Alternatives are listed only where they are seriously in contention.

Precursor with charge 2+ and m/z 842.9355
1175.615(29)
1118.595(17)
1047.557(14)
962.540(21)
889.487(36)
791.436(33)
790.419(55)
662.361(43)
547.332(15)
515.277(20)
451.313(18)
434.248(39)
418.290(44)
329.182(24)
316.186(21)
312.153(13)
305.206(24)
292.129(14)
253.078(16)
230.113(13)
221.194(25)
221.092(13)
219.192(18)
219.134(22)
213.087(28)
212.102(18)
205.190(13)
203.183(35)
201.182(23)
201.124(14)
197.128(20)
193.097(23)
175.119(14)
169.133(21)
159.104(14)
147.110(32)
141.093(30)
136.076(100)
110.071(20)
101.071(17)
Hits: {"[iTRAQ8plex]-ELDQVTGAGYQTV": "99%"}
Elemental formula: C66[13C]7H117N18[15N]O26; Calculated mass: 1683.8622 Da; Bond coverage: 9 of 12; Observed mass: 1683.856 Da; Specificity: one end was not made by the enzyme
What each peak is: 219.134 [y2] | 434.248 [b1] | 547.332 [b2] | 662.361 [b3] | 790.419 [b4] | 889.487 [b5] | 1047.557 [b7] | 1118.595 [b8] | 1175.615 [b9] | 201.124 [y2-H2O] | 329.182 [y3-H2O] | 193.097 [internal-GY-CO] | 212.102 [internal-QT-H2O] | 221.092 [internal-GY] | 230.113 [internal-QT] | 292.129 [internal-YQ] | 101.071 [Imm-Q] | 136.076 [Imm-Y]

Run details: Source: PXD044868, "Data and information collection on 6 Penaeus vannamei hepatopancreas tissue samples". The sample material stems from Penaeus vannamei. The sample: material: hepatopancreas; treatment: white spot syndrome virus infection; time: 12 h post infection. Proteins were cut into peptides with trypsin. Instrument: Q Exactive HF.